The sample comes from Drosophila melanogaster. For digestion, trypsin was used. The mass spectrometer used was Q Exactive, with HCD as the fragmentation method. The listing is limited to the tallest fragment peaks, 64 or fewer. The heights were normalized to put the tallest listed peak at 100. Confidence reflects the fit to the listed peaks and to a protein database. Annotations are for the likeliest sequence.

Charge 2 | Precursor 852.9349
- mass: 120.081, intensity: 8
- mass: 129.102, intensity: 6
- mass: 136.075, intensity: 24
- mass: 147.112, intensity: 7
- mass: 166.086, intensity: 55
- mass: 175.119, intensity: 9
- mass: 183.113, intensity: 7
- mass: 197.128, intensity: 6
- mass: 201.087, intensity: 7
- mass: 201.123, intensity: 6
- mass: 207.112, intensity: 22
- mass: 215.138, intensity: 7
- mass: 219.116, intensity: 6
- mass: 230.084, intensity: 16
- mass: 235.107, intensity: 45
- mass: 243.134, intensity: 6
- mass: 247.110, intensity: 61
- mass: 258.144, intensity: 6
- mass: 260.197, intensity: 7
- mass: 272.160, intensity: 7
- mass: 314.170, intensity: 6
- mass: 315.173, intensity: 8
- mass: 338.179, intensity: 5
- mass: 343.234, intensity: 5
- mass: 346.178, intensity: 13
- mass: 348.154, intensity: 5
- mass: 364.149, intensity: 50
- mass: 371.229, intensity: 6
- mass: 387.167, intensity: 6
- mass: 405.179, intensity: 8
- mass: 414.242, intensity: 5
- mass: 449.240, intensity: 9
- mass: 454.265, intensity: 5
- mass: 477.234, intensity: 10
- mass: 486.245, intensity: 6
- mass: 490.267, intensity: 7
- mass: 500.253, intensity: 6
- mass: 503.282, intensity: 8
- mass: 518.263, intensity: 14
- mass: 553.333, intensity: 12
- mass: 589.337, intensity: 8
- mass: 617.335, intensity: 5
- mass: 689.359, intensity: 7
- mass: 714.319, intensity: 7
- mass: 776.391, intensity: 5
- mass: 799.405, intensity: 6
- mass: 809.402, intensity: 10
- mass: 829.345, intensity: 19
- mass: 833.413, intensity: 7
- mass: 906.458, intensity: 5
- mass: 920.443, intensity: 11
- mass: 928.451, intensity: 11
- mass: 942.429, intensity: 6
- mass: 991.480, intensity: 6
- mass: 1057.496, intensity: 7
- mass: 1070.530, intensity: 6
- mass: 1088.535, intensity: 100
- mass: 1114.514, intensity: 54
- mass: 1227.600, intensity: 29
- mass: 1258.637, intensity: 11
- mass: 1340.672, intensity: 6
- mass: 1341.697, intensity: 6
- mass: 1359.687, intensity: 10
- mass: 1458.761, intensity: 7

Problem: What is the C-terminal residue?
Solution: K, that is, lysine.

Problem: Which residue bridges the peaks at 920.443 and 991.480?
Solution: The gap is 71.037, which matches alanine (A), residue mass 71.037.

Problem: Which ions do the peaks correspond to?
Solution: [(147.112, "y1"), (260.197, "y2"), (503.282, "y4"), (689.359, "y5"), (776.391, "y6"), (833.413, "y7"), (920.443, "y8"), (991.480, "y9"), (1088.535, "y10"), (1258.637, "y12"), (1359.687, "y13"), (1458.761, "y14"), (247.110, "b2"), (346.178, "b3"), (617.335, "b6"), (129.102, "y1-H2O"), (1070.530, "y10-H2O"), (183.113, "b2-CH4SO"), (553.333, "b6-CH4SO"), (219.116, "a2"), (589.337, "a6"), (258.144, "internal-VTG"), (272.160, "internal-TGL"), (371.229, "internal-VTGL"), (405.179, "internal-M[Oxidation]VTG")]

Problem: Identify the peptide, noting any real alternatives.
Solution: {"VM[Oxidation]VTGLPASGSWQDLK": "99%"}

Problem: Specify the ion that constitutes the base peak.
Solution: m/z 1088.535 is y10: the last 10 residues (PASGSWQDLK), charge 1+.